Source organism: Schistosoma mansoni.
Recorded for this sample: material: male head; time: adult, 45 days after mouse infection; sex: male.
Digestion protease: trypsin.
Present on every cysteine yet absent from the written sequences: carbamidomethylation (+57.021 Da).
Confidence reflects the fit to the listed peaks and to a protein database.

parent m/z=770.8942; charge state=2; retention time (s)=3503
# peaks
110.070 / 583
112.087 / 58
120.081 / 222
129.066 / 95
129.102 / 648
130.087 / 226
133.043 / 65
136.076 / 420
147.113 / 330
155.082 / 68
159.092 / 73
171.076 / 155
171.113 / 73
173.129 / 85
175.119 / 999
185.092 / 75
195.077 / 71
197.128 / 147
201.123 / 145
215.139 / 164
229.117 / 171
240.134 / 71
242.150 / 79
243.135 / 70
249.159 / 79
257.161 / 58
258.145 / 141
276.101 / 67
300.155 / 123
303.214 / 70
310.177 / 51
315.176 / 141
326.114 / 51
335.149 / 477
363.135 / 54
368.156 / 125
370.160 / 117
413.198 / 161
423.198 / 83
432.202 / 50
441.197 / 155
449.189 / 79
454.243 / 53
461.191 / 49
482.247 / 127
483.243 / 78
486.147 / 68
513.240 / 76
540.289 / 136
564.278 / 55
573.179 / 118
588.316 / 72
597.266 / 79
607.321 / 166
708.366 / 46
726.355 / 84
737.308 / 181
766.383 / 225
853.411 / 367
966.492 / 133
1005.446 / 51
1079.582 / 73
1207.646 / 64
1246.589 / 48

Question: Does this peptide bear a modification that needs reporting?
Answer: Yes, as follows: oxidation on M3.

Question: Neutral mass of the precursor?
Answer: A neutral mass of 1539.774 Da follows from (m/z − 1.00728) × 2.

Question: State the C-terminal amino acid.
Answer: Lysine [K].

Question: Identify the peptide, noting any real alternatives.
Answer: VSM[Oxidation]GALISPEHQQK (confidence 99%)

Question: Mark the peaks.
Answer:
110.070: immonium H
129.102: y1-H2O
130.087: y1-NH3
147.113: y1
242.150: int. GAL
257.161: y2-H2O
258.145: y2-NH3
276.101: int. M[Oxidation]GA
363.135: int. SM[Oxidation]GA
540.289: y4
766.383: y6
853.411: y7
966.492: y8
1079.582: y9
1207.646: y11